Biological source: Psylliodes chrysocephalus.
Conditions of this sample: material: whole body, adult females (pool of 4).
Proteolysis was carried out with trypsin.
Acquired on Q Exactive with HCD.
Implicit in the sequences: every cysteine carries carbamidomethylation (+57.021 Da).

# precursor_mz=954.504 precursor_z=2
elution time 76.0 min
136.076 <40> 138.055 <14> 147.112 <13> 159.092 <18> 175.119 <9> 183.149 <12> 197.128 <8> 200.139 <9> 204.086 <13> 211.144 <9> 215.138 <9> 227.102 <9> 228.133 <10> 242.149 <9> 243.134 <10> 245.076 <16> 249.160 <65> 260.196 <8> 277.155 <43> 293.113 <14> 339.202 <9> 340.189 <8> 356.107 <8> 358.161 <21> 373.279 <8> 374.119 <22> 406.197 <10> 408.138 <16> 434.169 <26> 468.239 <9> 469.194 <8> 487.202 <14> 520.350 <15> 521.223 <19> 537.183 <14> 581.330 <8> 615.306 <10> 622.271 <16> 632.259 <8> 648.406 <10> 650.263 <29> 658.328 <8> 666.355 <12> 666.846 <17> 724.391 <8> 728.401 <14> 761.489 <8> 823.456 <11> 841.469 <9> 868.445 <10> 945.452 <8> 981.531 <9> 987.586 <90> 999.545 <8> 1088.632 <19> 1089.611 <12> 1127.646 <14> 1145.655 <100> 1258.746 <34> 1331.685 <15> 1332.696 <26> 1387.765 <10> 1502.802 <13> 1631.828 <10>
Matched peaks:
* 1145.655 = y_10
* 987.586 = y_8
* 249.160 = a_2
* 277.155 = b_2
* 136.076 = immonium Y
* 1258.746 = y_11
* 650.263 = b_5
* 374.119 = internal EDE
* 358.161 = internal DEI
* 1088.632 = y_9
* 521.223 = b_4
* 622.271 = a_5
* 408.138 = internal YED
* 245.076 = internal ED
* 520.350 = y_4
* 1127.646 = y_10-H2O
* 537.183 = internal YEDE
* 293.113 = internal YE
* 487.202 = internal EDEI
* 1502.802 = y_13
* 147.112 = y_1
* 406.197 = b_3
* 1631.828 = y_14
* 1387.765 = y_12
* 243.134 = internal EI
* 648.406 = y_5
* 227.102 = internal PE
* 242.149 = internal IQ
* 215.138 = internal EI-CO
* 260.196 = y_2
* 761.489 = y_6
* 356.107 = internal EDE-H2O
* 632.259 = b_5-H2O
* 373.279 = y_3
Peptide: LYEDEIGTPEIQFLIK [0.99]
Mods: none
Calculated monoisotopic mass: 1906.9928 Da
Matched intensity: 68%
Bonds covered: 13 of 15
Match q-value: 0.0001
Source protein: Peptide deformylase (PSYICH_LOCUS81, A0A9P0C7X7)
Residues: 77-92
Organism: Psylliodes chrysocephalus
Neutral mass: 1906.993 Da
Order taken from the database: L1-Y2, P9-E10